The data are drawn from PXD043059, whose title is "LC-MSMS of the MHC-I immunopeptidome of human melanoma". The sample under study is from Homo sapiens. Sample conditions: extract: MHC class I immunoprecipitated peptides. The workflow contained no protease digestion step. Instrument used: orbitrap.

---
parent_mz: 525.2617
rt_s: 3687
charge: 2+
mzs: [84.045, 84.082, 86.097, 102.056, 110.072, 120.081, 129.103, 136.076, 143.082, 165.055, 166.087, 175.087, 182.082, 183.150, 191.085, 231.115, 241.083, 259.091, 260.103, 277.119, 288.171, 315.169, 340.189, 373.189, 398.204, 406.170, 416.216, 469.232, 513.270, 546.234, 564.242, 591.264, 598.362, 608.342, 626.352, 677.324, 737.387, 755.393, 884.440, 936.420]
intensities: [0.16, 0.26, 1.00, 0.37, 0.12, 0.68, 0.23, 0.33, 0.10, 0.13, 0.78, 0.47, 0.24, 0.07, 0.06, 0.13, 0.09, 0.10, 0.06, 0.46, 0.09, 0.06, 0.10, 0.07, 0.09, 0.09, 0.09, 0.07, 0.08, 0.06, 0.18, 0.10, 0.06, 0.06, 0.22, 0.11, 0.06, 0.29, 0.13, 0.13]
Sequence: KADTPIEEF
Confidence: high, 99%
Could also be: none in contention
Chemical formula: C47H72N10O17
Theoretical neutral mass: 1048.5077 Da
Backbone bonds with an ion: 6 of 8
Protein match: SH3 and multiple ankyrin repeat domains protein 2 (SHANK2, Q9UPX8)
Residues: 645-653
Protein's organism: Homo sapiens
Neutral mass: 1048.509 Da
Order taken from the database: K1-D3
Interpreted peaks:
| m/z | ion |
|---|---|
| 166.087 | y1 |
| 315.169 | b3 |
| 416.216 | b4 |
| 513.270 | b5 |
| 626.352 | b6 |
| 755.393 | b7 |
| 884.440 | b8 |
| 277.119 | y2-H2O |
| 398.204 | b4-H2O |
| 608.342 | b6-H2O |
| 737.387 | b7-H2O |
| 598.362 | a6 |
| 241.083 | int. EE-H2O |
| 259.091 | int. EE |
| 340.189 | int. PIE |
| 469.232 | int. PIEE |
| 84.045 | immonium E-H2O |
| 84.082 | immonium K-NH3 |
| 86.097 | immonium L/I |
| 102.056 | immonium E |
| 120.081 | immonium F |